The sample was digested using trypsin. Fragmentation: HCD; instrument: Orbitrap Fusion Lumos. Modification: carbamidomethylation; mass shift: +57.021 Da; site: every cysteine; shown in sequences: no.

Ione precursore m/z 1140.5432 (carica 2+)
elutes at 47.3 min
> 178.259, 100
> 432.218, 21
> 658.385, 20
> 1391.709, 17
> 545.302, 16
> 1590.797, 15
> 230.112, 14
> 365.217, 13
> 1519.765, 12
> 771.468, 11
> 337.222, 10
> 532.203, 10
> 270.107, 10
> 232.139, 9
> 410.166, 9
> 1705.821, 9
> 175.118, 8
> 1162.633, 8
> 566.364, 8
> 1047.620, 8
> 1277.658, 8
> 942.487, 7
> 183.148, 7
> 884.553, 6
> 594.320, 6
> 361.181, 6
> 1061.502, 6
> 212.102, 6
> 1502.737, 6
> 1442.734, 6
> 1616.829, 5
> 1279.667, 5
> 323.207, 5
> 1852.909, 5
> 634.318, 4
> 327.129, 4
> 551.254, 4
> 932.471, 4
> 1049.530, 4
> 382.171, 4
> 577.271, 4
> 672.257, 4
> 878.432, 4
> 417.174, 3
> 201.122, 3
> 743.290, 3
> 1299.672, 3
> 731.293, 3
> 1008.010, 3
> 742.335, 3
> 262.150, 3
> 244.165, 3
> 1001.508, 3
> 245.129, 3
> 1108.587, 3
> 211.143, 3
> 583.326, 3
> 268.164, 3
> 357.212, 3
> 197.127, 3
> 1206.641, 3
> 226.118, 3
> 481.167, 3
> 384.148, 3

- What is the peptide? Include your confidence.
  TGPGDFDAQNDDYLILLAEGR - secure

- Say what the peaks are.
  432.218 y4, 658.385 y6, 1391.709 y12, 545.302 y5, 1590.797 y14, 1519.765 y13, 771.468 y7, 532.203 internal PGDFD, 270.107 internal PGD, 232.139 y2, 410.166 b5-18, 1705.821 y15, 175.118 y1, 1162.633 y10, 1047.620 y9, 1277.658 y11, 884.553 y8, 361.181 y3, 1061.502 y19(2+), 212.102 internal GPG, 1502.737 y13-17, 1852.909 y16, 327.129 internal GPGD, 672.257 b7-18, 417.174 internal PGDF, 743.290 b8-18